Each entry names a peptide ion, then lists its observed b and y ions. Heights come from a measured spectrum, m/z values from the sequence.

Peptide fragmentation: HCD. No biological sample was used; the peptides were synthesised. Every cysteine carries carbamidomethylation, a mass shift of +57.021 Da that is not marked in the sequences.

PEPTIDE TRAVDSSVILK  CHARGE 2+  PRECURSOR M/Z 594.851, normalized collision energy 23
  147.113|31.6% y1+
  258.156|3.8% b2+
  260.197|47.8% y2+
  373.281|14.8% y3+
  408.714|10.8% b8++
  465.256|22.4% b9++
  521.798|6.9% b10++
  543.289|44.7% b5+
  646.413|37.7% y6+
  717.353|8.6% b7+
  816.421|69.1% b8+
  929.505|100.0% b9+
  931.546|8.8% y9+
  1042.589|55.2% b10+

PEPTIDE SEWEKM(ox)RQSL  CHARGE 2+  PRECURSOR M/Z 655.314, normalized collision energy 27
  217.082|14.8% b2+
  219.134|2.3% y2+
  347.193|2.1% y3+
  389.716|3.6% y6++
  403.161|18.0% b3+
  404.171|2.8% b6++
  454.237|5.6% y7++
  482.221|4.6% b7++
  503.294|14.0% y4+
  532.204|14.2% b4+
  546.251|27.3% b8++
  547.277|100.0% y8++
  589.767|28.4% b9++
  611.798|8.2% y9++
  650.329|25.0% y5+
  660.299|3.0% b5+
  778.424|30.3% y6+
  807.334|3.9% b6+
  907.467|28.4% y7+
  963.435|4.8% b7+
  1093.546|16.7% y8+

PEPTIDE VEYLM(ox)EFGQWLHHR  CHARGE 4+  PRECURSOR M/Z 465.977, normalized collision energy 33
  175.119|51.0% y1+
  225.122|13.8% y3++
  229.118|58.9% b2+
  281.664|5.5% y4++
  312.178|60.7% y2+
  360.854|1.3% y8+++
  374.704|20.8% y5++
  392.182|66.4% b3+
  438.733|5.4% y6++
  449.237|100.0% y3+
  467.244|90.9% y7++
  490.575|1.0% y11+++
  505.266|29.8% b4+
  540.778|48.7% y8++
  562.321|57.4% y4+
  605.299|26.5% y9++
  652.301|9.5% b5+
  678.817|11.7% y10++
  735.359|5.3% y11++
  748.400|53.9% y5+
  781.344|5.1% b6+
  876.459|5.6% y6+
  933.480|17.7% y7+
  1080.549|2.7% y8+
  1209.591|3.5% y9+

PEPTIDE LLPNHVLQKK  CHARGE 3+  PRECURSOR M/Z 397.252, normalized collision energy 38
  147.113|100.0% y1+
  227.175|27.0% b2+
  275.208|65.9% y2+
  376.742|23.7% y6++
  403.266|14.8% y3+
  433.764|17.2% y7++
  482.290|19.7% y8++
  516.350|66.9% y4+
  615.419|39.8% y5+
  752.478|30.1% y6+
  866.521|16.6% y7+

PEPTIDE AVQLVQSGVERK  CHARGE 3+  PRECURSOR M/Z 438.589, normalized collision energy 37
  147.113|6.0% y1+
  152.111|1.7% y2++
  171.113|28.7% b2+
  266.166|2.6% y4++
  294.677|5.0% y5++
  299.171|16.3% b3+
  303.214|19.8% y2+
  338.193|7.1% y6++
  402.222|5.7% y7++
  412.255|4.3% b4+
  432.257|22.9% y3+
  451.756|5.0% y8++
  508.298|1.0% y9++
  531.325|11.7% y4+
  572.328|1.0% y10++
  588.346|41.6% y5+
  675.378|100.0% y6+
  803.437|68.0% y7+
  902.505|44.9% y8+
  1015.589|7.8% y9+

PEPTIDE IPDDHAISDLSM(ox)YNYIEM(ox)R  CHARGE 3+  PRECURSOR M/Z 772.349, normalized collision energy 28
  175.119|20.8% y1+
  211.144|3.5% b2+
  322.154|30.1% y2+
  364.176|2.9% y5++
  381.693|2.6% b7++
  421.197|3.1% y6++
  425.209|2.2% b8++
  451.197|76.8% y3+
  482.722|43.8% b9++
  502.729|7.3% y7++
  539.264|11.1% b10++
  564.281|81.9% y4+
  576.247|14.2% y8++
  578.257|10.0% b5+
  582.780|11.5% b11++
  619.763|10.9% y9++
  649.294|42.9% b6+
  656.298|21.3% b12++
  727.344|90.9% y5+
  737.830|2.8% b13++
  762.378|35.8% b7+
  794.851|20.8% b14++
  841.387|100.0% y6+
  849.410|9.3% b8+
  876.383|17.4% b15++
  964.437|74.1% b9+
  1004.451|89.0% y7+
  1077.521|41.1% b10+
  1101.478|7.7% y18++
  1151.486|13.8% y8+
  1164.553|16.7% b11+
  1238.518|12.6% y9+
  1311.589|12.1% b12+